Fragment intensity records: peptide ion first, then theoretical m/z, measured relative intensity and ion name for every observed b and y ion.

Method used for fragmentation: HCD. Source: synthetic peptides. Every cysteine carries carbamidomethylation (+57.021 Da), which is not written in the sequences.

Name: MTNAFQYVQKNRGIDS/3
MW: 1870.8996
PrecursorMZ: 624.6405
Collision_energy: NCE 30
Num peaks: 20
106.050 4 y1+
221.077 3 y2+
233.095 30 b2+
347.138 7 b3+
418.175 6 b4+
459.244 3 y8++
508.778 2 y9++
547.283 4 y5+
590.309 13 y10++
654.339 17 y11++
661.326 12 y6+
727.873 47 y12++
763.392 44 y13++
789.421 10 y7+
820.413 100 y14++
870.937 76 y15++
917.480 15 y8+
1016.548 11 y9+
1179.612 10 y10+
1307.670 5 y11+

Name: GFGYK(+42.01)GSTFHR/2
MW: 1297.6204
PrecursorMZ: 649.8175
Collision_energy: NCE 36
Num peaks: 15
175.119 25 y1+
205.097 16 b2+
262.119 19 b3+
312.178 11 y2+
425.182 1 b4+
437.730 11 y7++
459.246 8 y3+
519.262 2 y8++
547.773 1 y9++
560.294 8 y4+
647.326 16 y5+
704.347 100 y6+
874.453 49 y7+
1037.516 7 y8+
1094.538 22 y9+

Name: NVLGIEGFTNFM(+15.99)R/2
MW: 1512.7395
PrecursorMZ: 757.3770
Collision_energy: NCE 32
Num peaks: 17
175.119 18 y1+
214.119 100 b2+
322.154 4 y2+
327.203 34 b3+
384.224 38 b4+
469.223 5 y3+
497.308 4 b5+
583.266 8 y4+
626.351 2 b6+
650.821 1 y11++
684.313 17 y5+
831.382 9 y6+
888.403 43 y7+
1017.446 45 y8+
1130.530 8 y9+
1187.551 39 y10+
1300.635 14 y11+

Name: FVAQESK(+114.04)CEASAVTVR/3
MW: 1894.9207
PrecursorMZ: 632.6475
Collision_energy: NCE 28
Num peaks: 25
175.119 9 y1+
247.144 48 b2+
274.187 5 y2+
318.181 12 b3+
375.235 30 y3+
446.240 3 b4+
474.303 25 y4+
496.745 3 y9++
545.341 27 y5+
575.282 9 b5+
617.814 7 y10++
661.330 19 y11++
662.314 4 b6+
703.410 41 y7+
725.851 14 y12++
761.354 3 b13++
789.881 8 y13++
825.399 100 y14++
832.452 28 y8+
874.933 8 y15++
904.452 4 b7+
992.483 33 y9+
1234.621 4 y10+
1321.653 8 y11+
1450.695 4 y12+

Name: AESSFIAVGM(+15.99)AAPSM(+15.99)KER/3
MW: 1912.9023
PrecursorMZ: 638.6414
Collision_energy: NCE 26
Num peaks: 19
175.119 1 y1+
201.087 44 b2+
288.119 7 b3+
382.192 4 y6++
522.219 3 b5+
555.258 19 y10++
604.792 21 y11++
635.304 3 b6+
640.310 51 y12++
696.852 50 y13++
763.377 19 y6+
770.387 27 y14++
813.903 23 y15++
834.414 6 y7+
857.419 100 y16++
905.451 4 y8+
921.940 3 y17++
1109.508 8 y10+
1208.576 2 y11+

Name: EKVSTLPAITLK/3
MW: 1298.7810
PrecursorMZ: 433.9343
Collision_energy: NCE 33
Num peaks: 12
147.113 23 y1+
258.145 12 b2+
260.197 15 y2+
321.713 87 y6++
357.213 11 b3+
361.245 36 y3+
444.245 6 b4+
474.329 27 y4+
545.293 12 b5+
545.366 39 y5+
642.419 100 y6+
658.377 6 b6+

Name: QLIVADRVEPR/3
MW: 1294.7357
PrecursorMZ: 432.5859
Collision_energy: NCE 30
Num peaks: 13
175.119 10 y1+
242.150 4 b2+
272.172 76 y2+
328.696 20 y5++
355.234 1 b3+
386.209 7 y6++
401.214 3 y3+
421.728 71 y7++
471.262 100 y8++
500.283 4 y4+
527.804 86 y9++
584.346 11 y10++
640.366 3 b6+

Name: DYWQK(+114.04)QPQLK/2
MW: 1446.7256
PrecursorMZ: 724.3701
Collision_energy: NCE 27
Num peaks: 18
147.113 15 y1+
260.197 14 y2+
279.098 15 b2+
388.255 5 y3+
465.177 18 b3+
485.308 100 y4+
492.285 7 y7++
585.325 69 y8++
593.235 9 b4+
613.367 26 y5+
666.857 8 y9++
835.373 13 b5+
855.505 62 y6+
963.432 16 b6+
983.563 46 y7+
1169.643 16 y8+
1188.543 3 b8+
1301.627 6 b9+

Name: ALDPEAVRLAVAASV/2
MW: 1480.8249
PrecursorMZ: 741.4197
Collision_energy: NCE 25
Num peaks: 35
118.086 6 y1+
185.128 22 b2+
205.118 91 y2+
276.155 25 y3+
300.155 44 b3+
347.193 31 y4+
397.208 3 b4+
426.732 2 b8++
446.261 16 y5+
483.274 4 b9++
517.298 3 y6+
518.793 17 b10++
526.251 3 b5+
568.327 37 b11++
591.846 100 y12++
597.288 9 b6+
603.846 77 b12++
630.382 5 y7+
639.364 63 b13++
649.359 5 y13++
682.880 36 b14++
696.356 10 b7+
786.483 12 y8+
852.457 10 b8+
885.552 9 y9+
956.589 6 y10+
965.541 6 b9+
1036.579 26 b10+
1085.631 4 y11+
1135.647 48 b11+
1182.684 33 y12+
1206.684 29 b12+
1277.721 35 b13+
1297.711 13 y13+
1364.753 2 b14+

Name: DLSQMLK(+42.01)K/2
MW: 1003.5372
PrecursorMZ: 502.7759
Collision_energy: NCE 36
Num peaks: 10
147.113 21 y1+
229.118 49 b2+
316.150 6 b3+
317.218 100 y2+
430.302 47 y3+
444.209 2 b4+
561.343 62 y4+
575.249 2 b5+
689.401 10 y5+
776.433 72 y6+